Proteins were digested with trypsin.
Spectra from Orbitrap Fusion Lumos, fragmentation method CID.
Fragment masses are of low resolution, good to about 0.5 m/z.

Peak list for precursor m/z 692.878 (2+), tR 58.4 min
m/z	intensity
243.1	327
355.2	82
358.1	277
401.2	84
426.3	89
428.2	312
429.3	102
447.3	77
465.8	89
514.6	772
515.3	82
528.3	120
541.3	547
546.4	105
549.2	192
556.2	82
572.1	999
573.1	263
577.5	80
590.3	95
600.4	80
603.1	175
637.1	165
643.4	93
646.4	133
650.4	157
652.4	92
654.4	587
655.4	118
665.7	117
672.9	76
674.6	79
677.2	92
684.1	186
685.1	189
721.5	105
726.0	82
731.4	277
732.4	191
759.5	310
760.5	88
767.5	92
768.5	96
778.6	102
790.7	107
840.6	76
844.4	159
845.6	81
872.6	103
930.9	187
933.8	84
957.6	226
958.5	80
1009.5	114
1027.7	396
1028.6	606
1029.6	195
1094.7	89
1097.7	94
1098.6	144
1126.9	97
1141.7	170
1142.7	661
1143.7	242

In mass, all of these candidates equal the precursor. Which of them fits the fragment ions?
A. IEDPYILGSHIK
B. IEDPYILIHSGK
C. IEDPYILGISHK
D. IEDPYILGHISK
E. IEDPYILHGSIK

Option B, IEDPYILIHSGK. Matches among the b and y ions: 13 for A, 16 for B, 13 for C, 13 for D and 13 for E.

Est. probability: 0.99
Marked peaks: 243.1 b(2), 358.1 b(3), 428.2 y(4), 429.3 y(4) 13C, 465.8 y(8)²⁺, 514.6 y(9)²⁺, 541.3 y(5), 572.1 y(10)²⁺, 590.3 a(5), 600.4 b(5)-H2O, 654.4 y(6), 655.4 y(6) 13C, 684.1 p-H2O²⁺, 731.4 b(6), 767.5 y(7), 844.4 b(7), 845.6 b(7) 13C, 957.6 b(8), 958.5 b(8) 13C, 1027.7 y(9), 1094.7 b(9), 1142.7 y(10), 1143.7 y(10) 13C